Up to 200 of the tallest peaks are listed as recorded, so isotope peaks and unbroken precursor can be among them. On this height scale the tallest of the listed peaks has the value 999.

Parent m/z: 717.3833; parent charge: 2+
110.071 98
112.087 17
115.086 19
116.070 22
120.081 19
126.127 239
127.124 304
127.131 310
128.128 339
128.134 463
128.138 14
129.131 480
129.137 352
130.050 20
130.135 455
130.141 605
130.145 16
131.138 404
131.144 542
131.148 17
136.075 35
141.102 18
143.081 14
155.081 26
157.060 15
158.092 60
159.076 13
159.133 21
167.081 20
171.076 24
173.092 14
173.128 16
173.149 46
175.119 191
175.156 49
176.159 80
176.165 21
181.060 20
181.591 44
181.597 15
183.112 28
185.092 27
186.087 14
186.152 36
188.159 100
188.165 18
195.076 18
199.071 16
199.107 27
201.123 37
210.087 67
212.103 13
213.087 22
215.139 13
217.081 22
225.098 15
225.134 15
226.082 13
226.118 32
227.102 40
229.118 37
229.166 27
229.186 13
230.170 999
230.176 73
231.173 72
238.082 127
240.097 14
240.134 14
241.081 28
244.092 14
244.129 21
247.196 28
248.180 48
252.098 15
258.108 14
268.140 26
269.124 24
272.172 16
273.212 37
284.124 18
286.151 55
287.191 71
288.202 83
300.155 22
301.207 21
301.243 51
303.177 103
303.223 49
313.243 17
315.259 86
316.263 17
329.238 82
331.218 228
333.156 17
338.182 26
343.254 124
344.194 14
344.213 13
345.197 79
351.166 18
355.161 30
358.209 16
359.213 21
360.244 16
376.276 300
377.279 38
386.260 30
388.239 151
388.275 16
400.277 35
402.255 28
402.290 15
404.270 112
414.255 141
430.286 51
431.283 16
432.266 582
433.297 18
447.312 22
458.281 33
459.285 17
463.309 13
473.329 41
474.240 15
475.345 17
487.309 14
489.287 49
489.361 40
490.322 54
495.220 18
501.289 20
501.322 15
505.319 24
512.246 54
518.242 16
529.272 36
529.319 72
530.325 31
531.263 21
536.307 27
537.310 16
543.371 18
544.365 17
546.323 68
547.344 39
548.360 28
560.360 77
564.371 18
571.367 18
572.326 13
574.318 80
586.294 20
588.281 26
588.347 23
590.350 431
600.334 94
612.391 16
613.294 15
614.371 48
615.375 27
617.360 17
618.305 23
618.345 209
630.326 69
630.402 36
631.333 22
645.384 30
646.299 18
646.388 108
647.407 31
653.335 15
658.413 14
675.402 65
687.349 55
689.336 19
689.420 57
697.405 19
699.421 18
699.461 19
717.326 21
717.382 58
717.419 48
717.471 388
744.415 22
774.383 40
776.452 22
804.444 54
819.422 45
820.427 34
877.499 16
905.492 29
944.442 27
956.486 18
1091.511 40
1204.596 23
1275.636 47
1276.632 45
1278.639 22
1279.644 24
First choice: [TMT6plex]-LFGQETPEQR
Estimated confidence: probable
Precursor mass error: +0.5 ppm | Share of listed intensity explained: 49% | Backbone bonds with an ion: 8 of 9
Peak identities: 112.087 (imm R-NH3) | 120.081 (imm F) | 126.127 (tag reporter) | 127.124 (tag reporter) | 127.131 (tag reporter) | 128.128 (tag reporter) | 128.134 (tag reporter) | 128.138 (tag reporter) | 129.131 (tag reporter) | 129.137 (tag reporter) | 130.135 (tag reporter) | 130.141 (tag reporter) | 130.145 (tag reporter) | 131.138 (tag reporter) | 131.144 (tag reporter) | 131.148 (tag reporter) | 158.092 (y1-NH3) | 175.119 (y1) | 230.170 (intact tag) | 231.173 (intact tag iso1) | 286.151 (y2-NH3) | 303.177 (y2) | 315.259 (a1) | 316.263 (a1 iso1) | 343.254 (b1) | 490.322 (b2) | 512.246 (y4-NH3) | 529.272 (y4) | 547.344 (b3) | 613.294 (y5-NH3) | 630.326 (y5) | 631.333 (y5 iso1) | 647.407 (a4) | 675.402 (b4) | 717.382 (precursor++) | 776.452 (a5) | 804.444 (b5) | 877.499 (a6) | 905.492 (b6) | 944.442 (y8) | 1091.511 (y9)

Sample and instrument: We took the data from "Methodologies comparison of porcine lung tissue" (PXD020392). Source organism: Sus scrofa domesticus. Sample details: material: lung tissue; tmt mix: control and hydrogen sulfide inhalation lung samples; fraction: fraction 4. Proteins were subjected to digestion with trypsin. Setup: Orbitrap Fusion Lumos, HCD.